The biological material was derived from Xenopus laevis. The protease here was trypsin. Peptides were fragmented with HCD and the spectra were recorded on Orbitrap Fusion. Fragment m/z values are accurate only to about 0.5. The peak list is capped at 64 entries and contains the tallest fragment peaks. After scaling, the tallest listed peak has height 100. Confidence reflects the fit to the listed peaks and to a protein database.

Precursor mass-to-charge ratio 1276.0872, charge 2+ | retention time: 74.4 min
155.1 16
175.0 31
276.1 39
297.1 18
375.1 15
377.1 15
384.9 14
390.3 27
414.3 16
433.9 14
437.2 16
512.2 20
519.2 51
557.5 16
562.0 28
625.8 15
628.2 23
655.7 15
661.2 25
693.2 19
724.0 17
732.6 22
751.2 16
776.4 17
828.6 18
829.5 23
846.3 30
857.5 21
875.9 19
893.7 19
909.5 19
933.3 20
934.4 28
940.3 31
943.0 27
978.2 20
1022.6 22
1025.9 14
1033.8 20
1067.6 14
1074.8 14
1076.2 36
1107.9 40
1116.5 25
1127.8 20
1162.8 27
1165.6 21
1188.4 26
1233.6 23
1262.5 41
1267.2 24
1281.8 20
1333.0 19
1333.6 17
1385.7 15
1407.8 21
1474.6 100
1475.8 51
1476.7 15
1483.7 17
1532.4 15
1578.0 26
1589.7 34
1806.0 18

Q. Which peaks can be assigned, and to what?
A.
y13 1474.6
b4 519.2
y13 iso1 1475.8
y11 1262.5
b2 276.1
y14 1589.7
y1 175.0
y7 or b8-17 846.3
a9 934.4
y4 562.0
b3 390.3
y5 661.2
prec-18^2 1267.2
y8 933.3
b7 776.4

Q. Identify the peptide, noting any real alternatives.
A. FQNEIGSSVDPDTDLSANVNSWR
Assignment confidence: high, 99%

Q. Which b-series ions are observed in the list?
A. b2, b3, b4 and b7.

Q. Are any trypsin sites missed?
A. Zero.

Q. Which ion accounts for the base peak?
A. The peak at m/z 1474.6 is assigned to y13, which represents the last 13 residues (PDTDLSANVNSWR), charge 1+.

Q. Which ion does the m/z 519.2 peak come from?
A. m/z 519.2 is identified as b4, representing the first 4 residues (FQNE), charge 1+.